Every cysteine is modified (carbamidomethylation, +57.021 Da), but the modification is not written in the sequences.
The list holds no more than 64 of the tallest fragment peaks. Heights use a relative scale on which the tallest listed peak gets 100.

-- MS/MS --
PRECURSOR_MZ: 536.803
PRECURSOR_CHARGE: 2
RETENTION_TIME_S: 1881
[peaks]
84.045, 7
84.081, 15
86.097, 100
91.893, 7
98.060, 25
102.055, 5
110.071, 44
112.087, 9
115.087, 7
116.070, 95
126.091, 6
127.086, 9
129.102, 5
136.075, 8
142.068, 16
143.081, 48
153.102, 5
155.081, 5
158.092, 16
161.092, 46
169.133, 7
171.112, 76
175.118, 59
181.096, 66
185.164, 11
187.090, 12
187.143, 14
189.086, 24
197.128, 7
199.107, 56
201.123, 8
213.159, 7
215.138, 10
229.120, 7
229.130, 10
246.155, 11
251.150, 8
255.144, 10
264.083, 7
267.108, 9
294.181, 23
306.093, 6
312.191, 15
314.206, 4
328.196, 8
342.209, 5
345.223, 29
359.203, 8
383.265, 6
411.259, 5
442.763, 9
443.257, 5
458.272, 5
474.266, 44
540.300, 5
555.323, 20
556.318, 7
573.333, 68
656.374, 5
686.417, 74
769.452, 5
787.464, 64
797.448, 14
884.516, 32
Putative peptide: STPTLVEVAR (99%)
Modified residues: none
Elemental formula: C46H81N13O16
Calculated monoisotopic mass: 1071.5924 Da
Bonds covered: 8 of 9
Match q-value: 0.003
From protein: Albumin (ALB, A0A6I9IHM8)
Species: Vicugna pacos
Measured neutral mass: 1071.591 Da
Termini: one end was not made by the enzyme
Annotation: 84.05 [imm E-H2O] | 86.10 [imm L/I] | 102.06 [imm E] | 112.09 [imm R-NH3] | 158.09 [y1-NH3] | 161.09 [a2] | 171.11 [internal VA] | 175.12 [y1] | 181.10 [internal TP-H2O] | 185.16 [internal LV-CO] | 187.14 [internal TL-CO] | 189.09 [b2] | 197.13 [internal TL-H2O] | 199.11 [internal TP] | 201.12 [internal VE-CO] | 213.16 [internal LV] | 215.14 [internal TL] | 229.12 [internal VE] | 229.13 [y2-NH3] | 246.16 [y2] | 294.18 [internal PTL-H2O] | 312.19 [internal PTL] | 314.21 [internal TLV] | 328.20 [y3-NH3] | 345.22 [y3] | 411.26 [internal PTLV] | 442.76 [y8(2+)] | 474.27 [y4] | 540.30 [internal PTLVE] | 555.32 [y5-H2O] | 573.33 [y5] | 686.42 [y6] | 769.45 [y7-H2O] | 787.46 [y7] | 884.52 [y8]

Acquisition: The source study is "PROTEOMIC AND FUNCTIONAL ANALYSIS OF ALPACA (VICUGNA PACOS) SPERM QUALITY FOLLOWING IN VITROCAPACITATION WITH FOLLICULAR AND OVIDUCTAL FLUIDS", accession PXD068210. The sample analysed here came from Vicugna pacos. Recorded for this sample: material: follicular fluid; time: preovulatory (7-9 mm follicles). Protein digestion was performed with trypsin. Data were collected with HCD fragmentation on Q Exactive.